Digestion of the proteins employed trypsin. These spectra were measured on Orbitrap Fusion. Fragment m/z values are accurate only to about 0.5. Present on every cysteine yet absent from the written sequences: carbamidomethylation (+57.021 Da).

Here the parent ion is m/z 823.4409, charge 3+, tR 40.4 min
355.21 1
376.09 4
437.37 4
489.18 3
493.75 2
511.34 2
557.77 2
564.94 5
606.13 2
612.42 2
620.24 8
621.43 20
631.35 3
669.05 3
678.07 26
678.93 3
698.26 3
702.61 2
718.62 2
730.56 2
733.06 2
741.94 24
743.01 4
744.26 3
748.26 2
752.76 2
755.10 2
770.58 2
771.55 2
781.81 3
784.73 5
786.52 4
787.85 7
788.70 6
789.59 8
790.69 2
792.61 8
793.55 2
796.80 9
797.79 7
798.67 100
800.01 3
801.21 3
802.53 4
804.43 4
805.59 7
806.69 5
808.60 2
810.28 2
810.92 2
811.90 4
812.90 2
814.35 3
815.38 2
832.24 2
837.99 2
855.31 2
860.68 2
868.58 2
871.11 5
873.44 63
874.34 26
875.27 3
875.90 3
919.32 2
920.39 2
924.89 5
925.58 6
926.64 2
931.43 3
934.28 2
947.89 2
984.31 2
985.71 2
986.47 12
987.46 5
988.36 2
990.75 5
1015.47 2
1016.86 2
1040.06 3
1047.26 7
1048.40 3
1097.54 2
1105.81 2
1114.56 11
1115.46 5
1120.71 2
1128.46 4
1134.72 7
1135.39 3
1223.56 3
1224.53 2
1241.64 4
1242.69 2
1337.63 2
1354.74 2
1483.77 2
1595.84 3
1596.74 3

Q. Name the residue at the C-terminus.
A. Lysine [K].

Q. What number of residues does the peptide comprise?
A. Length: 24 residues.

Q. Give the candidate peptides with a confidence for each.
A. TVTAGNAELEAALLQIPGVMINDK [99%]

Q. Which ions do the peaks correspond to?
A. 376.09 y3; 489.18 y4; 557.77 y10++; 620.24 y5; 621.43 b13++; 678.07 b14++; 741.94 y14++ or b15++; 744.26 b8; 798.67 b16++; 873.44 y8; 874.34 y8 iso1; 986.47 y9 or b10; 1114.56 y10; 1115.46 y10 iso1; 1128.46 b12; 1134.72 y22++; 1223.56 b13-H2O; 1241.64 b13; 1242.69 b13 iso1; 1354.74 b14; 1595.84 b16; 1596.74 b16 iso1

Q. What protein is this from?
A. Penicillin-binding transpeptidase domain-containing protein (PTZ04_07860, A0ABT5UNA4), residues 238 to 261; it is shared, with other genes numbering 2.